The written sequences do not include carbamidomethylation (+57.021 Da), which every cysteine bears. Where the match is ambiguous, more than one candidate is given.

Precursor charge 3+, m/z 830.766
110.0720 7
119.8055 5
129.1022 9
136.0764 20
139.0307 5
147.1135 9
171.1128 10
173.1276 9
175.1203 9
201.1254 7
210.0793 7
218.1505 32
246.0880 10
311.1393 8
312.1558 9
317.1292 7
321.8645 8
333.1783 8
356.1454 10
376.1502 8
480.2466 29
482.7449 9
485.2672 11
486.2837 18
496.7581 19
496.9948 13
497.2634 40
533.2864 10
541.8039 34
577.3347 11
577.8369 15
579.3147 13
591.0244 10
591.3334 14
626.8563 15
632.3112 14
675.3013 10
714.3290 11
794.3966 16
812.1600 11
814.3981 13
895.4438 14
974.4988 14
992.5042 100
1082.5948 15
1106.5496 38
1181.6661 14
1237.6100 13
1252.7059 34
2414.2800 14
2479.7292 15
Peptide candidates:
1) RLIGDAAKNQVAM(ox)NPTNTVFDAK	90%
PTMs: oxidation on M13; Calculated monoisotopic mass: 2489.2697 Da; Protein: Heat shock cognate 71 kDa protein (HSPA8, P11142); Observed mass: 2489.276 Da; Residues whose order the peaks leave open: R1-M13, N17-T18
Ion assignments: 129.10 is y1-H2O; 147.11 is y1; 201.13 is y2-NH3; 218.15 is y2; 333.18 is y3; 480.25 is y4; 496.76 is y9(2+); 579.31 is y5; 794.40 is y7; 895.44 is y8; 974.50 is y9-H2O; 992.50 is y9; 1106.55 is y10

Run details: Sample source (organism): Homo sapiens. MS2 fragmentation method: HCD.